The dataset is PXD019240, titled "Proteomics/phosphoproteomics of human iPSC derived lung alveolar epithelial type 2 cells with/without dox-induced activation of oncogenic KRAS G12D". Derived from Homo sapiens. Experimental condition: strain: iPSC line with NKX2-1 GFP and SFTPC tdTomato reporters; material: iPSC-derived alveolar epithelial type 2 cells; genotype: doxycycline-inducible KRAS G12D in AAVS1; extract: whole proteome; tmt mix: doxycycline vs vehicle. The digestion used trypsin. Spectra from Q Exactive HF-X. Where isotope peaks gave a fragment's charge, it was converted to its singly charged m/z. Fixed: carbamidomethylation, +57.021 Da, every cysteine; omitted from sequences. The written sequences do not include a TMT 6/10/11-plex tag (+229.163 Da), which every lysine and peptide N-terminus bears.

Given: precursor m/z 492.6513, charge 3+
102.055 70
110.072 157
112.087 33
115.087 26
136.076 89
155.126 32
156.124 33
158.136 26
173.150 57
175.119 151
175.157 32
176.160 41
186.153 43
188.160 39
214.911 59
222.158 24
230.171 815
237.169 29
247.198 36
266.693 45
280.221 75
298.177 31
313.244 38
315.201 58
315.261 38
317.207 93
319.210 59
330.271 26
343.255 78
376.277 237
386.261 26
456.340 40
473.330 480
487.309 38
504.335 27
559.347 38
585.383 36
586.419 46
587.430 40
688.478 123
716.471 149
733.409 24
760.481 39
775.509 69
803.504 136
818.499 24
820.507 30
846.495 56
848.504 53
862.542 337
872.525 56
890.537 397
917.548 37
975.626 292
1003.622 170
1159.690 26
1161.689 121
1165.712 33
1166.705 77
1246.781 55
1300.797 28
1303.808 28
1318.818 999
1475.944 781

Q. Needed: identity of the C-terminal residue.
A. K (lysine).

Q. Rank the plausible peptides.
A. KESSLPK [99%]

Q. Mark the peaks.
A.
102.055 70 immonium E
110.072 157 n/a
112.087 33 n/a
115.087 26 n/a
136.076 89 n/a
155.126 32 n/a
156.124 33 n/a
158.136 26 n/a
173.150 57 n/a
175.119 151 n/a
175.157 32 n/a
176.160 41 n/a
186.153 43 n/a
188.160 39 n/a
214.911 59 n/a
222.158 24 n/a
230.171 815 cleaved tag
237.169 29 y2(2+)
247.198 36 n/a
266.693 45 n/a
280.221 75 n/a
298.177 31 internal SLP
313.244 38 n/a
315.201 58 n/a
315.261 38 n/a
317.207 93 n/a
319.210 59 n/a
330.271 26 n/a
343.255 78 n/a
376.277 237 y1
386.261 26 n/a
456.340 40 n/a
473.330 480 y2
487.309 38 n/a
504.335 27 n/a
559.347 38 n/a
585.383 36 n/a
586.419 46 y3
587.430 40 b1
688.478 123 a2
716.471 149 b2
733.409 24 n/a
760.481 39 y5
775.509 69 a3
803.504 136 b3
818.499 24 n/a
820.507 30 n/a
846.495 56 n/a
848.504 53 n/a
862.542 337 a4
872.525 56 b4-18
890.537 397 b4
917.548 37 n/a
975.626 292 a5
1003.622 170 b5
1159.690 26 n/a
1161.689 121 n/a
1165.712 33 n/a
1166.705 77 n/a
1246.781 55 n/a
1300.797 28 n/a
1303.808 28 n/a
1318.818 999 n/a
1475.944 781 prec